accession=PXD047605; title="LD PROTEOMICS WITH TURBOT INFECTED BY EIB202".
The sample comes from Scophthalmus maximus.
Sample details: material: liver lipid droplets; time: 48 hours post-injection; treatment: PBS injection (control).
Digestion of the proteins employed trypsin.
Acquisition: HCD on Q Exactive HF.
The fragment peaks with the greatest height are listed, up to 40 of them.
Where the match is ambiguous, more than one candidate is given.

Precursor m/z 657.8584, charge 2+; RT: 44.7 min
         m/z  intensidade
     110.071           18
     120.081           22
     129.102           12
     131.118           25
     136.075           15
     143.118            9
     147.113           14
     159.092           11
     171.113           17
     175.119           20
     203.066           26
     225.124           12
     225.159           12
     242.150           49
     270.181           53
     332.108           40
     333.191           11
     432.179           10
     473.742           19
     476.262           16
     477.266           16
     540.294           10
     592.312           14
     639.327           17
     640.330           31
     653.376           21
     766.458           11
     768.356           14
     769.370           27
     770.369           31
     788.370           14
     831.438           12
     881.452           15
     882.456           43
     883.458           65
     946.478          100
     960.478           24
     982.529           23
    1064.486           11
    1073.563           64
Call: IQLEQLQEWK [confident]
PTMs: none | Molecular formula: C60H95N15O18 | Bonds covered: 5 of 9 | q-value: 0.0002 | Measured neutral mass: 1313.702 Da
Interpreted peaks: y1-H2O 129.102, y1 147.113, Imm-W 159.092, b2-NH3 225.124, b2 242.150, y2 333.191, y9-H2O^2 592.312, y6 831.438, y7 960.478, b8 982.529, y8 1073.563
Probable second peptide in the scan: SDEVLEYGPFR/2 at m/z 656.31, with y1 175.119, b2 203.066, b3 332.108, y4 476.262, y5 639.327, y7 881.452